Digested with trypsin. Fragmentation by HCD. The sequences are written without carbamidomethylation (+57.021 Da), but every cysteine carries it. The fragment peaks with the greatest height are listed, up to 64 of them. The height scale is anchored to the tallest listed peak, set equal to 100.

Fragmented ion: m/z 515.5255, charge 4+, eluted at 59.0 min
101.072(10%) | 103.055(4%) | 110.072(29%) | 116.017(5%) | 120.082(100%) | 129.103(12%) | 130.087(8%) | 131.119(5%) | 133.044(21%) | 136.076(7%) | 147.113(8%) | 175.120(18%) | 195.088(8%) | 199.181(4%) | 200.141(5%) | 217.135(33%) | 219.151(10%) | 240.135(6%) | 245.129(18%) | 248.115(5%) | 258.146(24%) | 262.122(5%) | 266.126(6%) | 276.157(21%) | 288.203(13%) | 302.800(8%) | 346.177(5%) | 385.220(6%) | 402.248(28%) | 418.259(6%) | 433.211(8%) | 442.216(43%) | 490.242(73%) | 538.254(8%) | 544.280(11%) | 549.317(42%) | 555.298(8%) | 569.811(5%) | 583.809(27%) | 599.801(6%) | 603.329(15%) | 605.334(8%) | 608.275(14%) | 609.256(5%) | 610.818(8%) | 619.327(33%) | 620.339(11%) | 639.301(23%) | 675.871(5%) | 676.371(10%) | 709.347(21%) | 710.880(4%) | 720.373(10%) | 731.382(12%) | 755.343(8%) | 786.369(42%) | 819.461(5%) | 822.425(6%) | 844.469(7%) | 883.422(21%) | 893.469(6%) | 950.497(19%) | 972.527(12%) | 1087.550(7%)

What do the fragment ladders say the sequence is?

With m/z 515.5255 and charge 4+, the precursor has a neutral mass of 2058.073 Da.

Here is the y series, read from the C-terminus and starting from water plus a proton (19.018):
y1 175.120: +156.102 = R
y2 288.203: +113.083 = L/I
y3 402.248: +114.045 = N
y4 549.317: +147.069 = F
y5 709.347: +160.030 = C(+57.02)
y6 822.425: +113.078 = L/I
y7 893.469: +71.044 = A
y8 950.497: +57.028 = G
y9 1087.550: +137.053 = H
Last y ion to MH+: 971.53 = an unassigned stretch

b series, N-terminal end first, starting from the mass of a proton (1.007):
b? 490.242: +489.235 = an unassigned stretch
b? 603.329: +113.087 = L/I
b? 731.382: +128.053 = Q
b? 844.469: +113.087 = L/I
b? 972.527: +128.058 = Q

What the steps support is <gap 489.235>LQLQHGALCFNLR; they leave the rest open. Leu and Ile weigh the same, so both are written L.

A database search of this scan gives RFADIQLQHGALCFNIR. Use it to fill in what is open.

RFAD weighs 489.234, for the gap of 489.235.
Whole peptide: calculated 2058.058 Da, measured 2058.073.

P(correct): 99%
Assigned peaks: 175.120 -> y1+; 288.203 -> y2+; 402.248 -> y3+; 549.317 -> y4+; 709.347 -> y5+; 822.425 -> y6+; 893.469 -> y7+; 950.497 -> y8+; 1087.550 -> y9+; 544.280 -> y9++; 490.242 -> b4+; 603.329 -> b5+; 731.382 -> b6+; 844.469 -> b7+; 972.527 -> b8+; 555.298 -> b9++; 583.809 -> b10++; 619.327 -> b11++; 675.871 -> b12++; 385.220 -> y3-NH3+; 599.801 -> y10-NH3++; 720.373 -> y12-NH3++; 610.818 -> b11-NH3++; 195.088 -> internal-HG; 262.122 -> internal-FN; 266.126 -> internal-QH; 101.072 -> Q immonium; 110.072 -> H immonium; 120.082 -> F immonium; 133.044 -> C(cam) immonium